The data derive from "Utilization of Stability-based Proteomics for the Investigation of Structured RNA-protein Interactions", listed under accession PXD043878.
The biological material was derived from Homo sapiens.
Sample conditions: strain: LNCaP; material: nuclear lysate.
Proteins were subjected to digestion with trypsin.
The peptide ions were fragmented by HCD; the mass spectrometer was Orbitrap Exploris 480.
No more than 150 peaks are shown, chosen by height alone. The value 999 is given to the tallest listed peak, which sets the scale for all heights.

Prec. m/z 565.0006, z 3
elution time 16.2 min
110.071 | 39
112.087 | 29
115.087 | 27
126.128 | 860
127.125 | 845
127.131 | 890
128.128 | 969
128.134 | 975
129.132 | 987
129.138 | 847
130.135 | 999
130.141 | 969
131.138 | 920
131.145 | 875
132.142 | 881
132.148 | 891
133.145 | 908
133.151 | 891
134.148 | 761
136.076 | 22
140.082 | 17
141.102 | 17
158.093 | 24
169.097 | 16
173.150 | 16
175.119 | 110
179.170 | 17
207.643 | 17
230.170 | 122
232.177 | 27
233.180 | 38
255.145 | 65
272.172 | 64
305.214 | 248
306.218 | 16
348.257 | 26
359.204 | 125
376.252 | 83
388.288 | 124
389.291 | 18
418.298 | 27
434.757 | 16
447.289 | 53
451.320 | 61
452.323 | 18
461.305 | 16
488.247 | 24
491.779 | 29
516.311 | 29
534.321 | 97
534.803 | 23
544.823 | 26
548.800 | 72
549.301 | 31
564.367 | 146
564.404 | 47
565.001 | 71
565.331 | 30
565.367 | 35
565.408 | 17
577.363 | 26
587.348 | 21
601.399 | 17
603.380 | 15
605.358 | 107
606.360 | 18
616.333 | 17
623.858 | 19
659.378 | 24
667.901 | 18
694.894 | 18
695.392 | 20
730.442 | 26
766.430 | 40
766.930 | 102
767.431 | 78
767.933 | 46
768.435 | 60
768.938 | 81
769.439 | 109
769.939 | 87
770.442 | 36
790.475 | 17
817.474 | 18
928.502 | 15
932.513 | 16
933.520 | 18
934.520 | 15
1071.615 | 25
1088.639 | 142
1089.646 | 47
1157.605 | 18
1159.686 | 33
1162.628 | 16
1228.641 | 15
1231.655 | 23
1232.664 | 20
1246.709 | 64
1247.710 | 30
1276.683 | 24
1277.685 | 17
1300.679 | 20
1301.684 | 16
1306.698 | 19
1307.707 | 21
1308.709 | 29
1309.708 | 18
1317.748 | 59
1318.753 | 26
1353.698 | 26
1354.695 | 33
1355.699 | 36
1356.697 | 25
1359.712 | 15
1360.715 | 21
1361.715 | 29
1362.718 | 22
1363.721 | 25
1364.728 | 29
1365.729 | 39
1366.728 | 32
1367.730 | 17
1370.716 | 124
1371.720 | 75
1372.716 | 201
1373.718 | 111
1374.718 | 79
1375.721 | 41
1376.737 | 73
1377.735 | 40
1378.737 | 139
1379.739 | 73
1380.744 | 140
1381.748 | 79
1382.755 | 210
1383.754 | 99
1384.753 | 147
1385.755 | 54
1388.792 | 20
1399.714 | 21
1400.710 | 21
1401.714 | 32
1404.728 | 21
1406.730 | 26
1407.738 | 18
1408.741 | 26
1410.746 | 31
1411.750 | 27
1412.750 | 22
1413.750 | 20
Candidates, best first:
- (+304.21)-AASAPAK(+304.21)ESPR	99%
Modified residues: a TMTpro tag on the N-terminus and a TMTpro tag on K7 | Chemical formula: C61[13C]14H127N17[15N]4O22 | Monoisotopic mass: 1691.9816 Da | Share of listed intensity explained: 79% | Bonds covered: 8 of 10 | Protein match: Treacle protein (TCOF1, Q13428) | Taxon: Homo sapiens | Observed mass: 1691.980 Da | Stretches of unproven order: P5-K7
Assignments: 112.087 immonium R-NH3, 126.128 tag reporter, 127.125 tag reporter, 127.131 tag reporter, 128.128 tag reporter, 128.134 tag reporter, 129.132 tag reporter, 129.138 tag reporter, 130.135 tag reporter, 130.141 tag reporter, 131.138 tag reporter, 131.145 tag reporter, 132.142 tag reporter, 132.148 tag reporter, 133.145 tag reporter, 133.151 tag reporter, 134.148 tag reporter, 158.093 y1-NH3, 175.119 y1, 255.145 y2-NH3, 272.172 y2, 305.214 intact tag, 306.218 intact tag 13C, 348.257 a1, 359.204 y3, 376.252 b1, 447.289 b2, 488.247 y4, 516.311 b3-H2O, 534.321 b3, 544.823 y7²⁺, 565.001 p³⁺, 565.331 p³⁺ 13C, 577.363 a4, 587.348 b4-H2O, 601.399 PAK(+304.21) internal, 603.380 b7²⁺, 605.358 b4, 606.360 b4 13C, 623.858 y9²⁺, 659.378 y10²⁺, 667.901 b8²⁺, 730.442 PAK(+304.21)E internal, 817.474 PAK(+304.21)ES internal, 1071.615 y7-NH3, 1088.639 y7, 1089.646 y7 13C, 1159.686 y8, 1246.709 y9, 1247.710 y9 13C, 1317.748 y10, 1318.753 y10 13C